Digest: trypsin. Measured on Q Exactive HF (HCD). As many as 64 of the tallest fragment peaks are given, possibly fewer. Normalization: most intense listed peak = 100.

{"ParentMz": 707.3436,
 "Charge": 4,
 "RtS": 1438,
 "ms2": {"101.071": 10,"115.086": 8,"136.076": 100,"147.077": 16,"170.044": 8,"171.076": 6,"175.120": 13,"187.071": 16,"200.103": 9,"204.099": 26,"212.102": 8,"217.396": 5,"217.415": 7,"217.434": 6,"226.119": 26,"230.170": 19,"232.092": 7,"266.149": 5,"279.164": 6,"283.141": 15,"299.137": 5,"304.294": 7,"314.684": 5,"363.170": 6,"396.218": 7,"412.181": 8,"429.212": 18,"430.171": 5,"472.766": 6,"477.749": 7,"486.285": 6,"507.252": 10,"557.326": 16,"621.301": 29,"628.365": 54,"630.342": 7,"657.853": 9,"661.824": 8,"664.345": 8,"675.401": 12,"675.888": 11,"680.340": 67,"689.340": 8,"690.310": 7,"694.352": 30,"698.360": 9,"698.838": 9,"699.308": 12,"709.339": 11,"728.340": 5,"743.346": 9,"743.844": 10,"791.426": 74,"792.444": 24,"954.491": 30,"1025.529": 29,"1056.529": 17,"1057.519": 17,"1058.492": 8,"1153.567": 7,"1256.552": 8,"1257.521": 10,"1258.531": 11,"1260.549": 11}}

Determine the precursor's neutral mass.
2825.345 Da, found by subtracting 1.00728 from the m/z and multiplying the difference by 4.

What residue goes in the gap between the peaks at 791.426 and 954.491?
A residue mass of 163.063, that of tyrosine (Y), matches the observed gap of 163.065.

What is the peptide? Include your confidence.
#1 (tmt)-QQAAYYAQTSPQGM(ox)PQHPPAPQGQ, probability 99%

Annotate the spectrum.
- 101.071: immonium Q
- 136.076: immonium Y
- 147.077: y1
- 187.071: y2-NH3
- 200.103: int. QA
- 204.099: y2
- 226.119: int. PQ
- 230.170: intact tag
- 266.149: int. PPA
- 283.141: int. PQG
- 363.170: int. YAQ
- 412.181: y4-NH3
- 429.212: y4
- 486.285: b2
- 557.326: b3
- 628.365: b4
- 694.352: y7
- 743.346: y14++
- 743.844: y14++ 13C
- 791.426: b5
- 954.491: b6
- 1025.529: b7
- 1056.529: y10
- 1058.492: b17-NH3++
- 1153.567: b8

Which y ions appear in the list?
y1, y2, y4, y7, y10 and y14.